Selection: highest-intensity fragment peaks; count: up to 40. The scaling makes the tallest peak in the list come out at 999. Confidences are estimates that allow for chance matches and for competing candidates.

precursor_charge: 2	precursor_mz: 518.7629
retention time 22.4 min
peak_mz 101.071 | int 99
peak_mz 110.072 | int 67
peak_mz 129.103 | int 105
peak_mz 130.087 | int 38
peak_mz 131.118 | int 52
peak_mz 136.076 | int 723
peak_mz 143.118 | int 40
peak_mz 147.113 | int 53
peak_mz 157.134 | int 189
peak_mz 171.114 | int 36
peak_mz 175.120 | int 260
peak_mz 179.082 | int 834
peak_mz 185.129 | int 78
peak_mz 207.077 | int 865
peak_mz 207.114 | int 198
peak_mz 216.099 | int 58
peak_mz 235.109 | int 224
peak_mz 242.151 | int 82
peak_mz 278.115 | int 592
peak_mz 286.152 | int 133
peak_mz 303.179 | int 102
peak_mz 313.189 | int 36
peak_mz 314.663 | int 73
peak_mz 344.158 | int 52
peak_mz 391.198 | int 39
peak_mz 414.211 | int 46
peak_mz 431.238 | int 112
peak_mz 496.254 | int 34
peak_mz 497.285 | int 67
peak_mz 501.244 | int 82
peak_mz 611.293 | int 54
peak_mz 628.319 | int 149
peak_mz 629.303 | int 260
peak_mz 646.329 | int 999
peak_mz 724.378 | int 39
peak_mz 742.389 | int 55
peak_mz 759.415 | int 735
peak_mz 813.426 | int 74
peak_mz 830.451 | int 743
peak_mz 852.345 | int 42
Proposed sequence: (carb)-YALQSQQR [confident]
Calculated mass: 1035.5098 Da; Precursor mass error: +1.4 ppm; Share of listed intensity explained: 88%; Source protein: 3-ketoacyl-CoA thiolase, mitochondrial (ACAA2, P42765); Species: Homo sapiens; Measured neutral mass: 1035.511 Da
Interpreted peaks:
- y1, 175.120
- y2, 303.179
- y3, 431.238
- y5, 646.329
- y6, 759.415
- y7, 830.451
- b1, 207.077
- b2, 278.115
- b3, 391.198
- y2-17, 286.152
- y3-17, 414.211
- y5-18, 628.319
- y5-17, 629.303
- y5-18^2, 314.663
- y6-17, 742.389
- y7-17, 813.426
- b4-18, 501.244
- a1, 179.082
- internal AL-28, 157.134
- internal AL, 185.129
- internal QS, 216.099
- internal LQ, 242.151
- internal ALQ, 313.189
- internal QSQ, 344.158
- Q immonium, 101.071
- Y immonium, 136.076

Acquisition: Taxonomy: Homo sapiens. Recorded for this sample: clinical group: histologically normal; time: adult; material: heart; extract: basic reversed-phase peptide fractionation; method: basic reversed-phase fractionation, LTQ Orbitrap Velos; fraction: 26. The proteins had been digested by trypsin. The fragments were produced by HCD.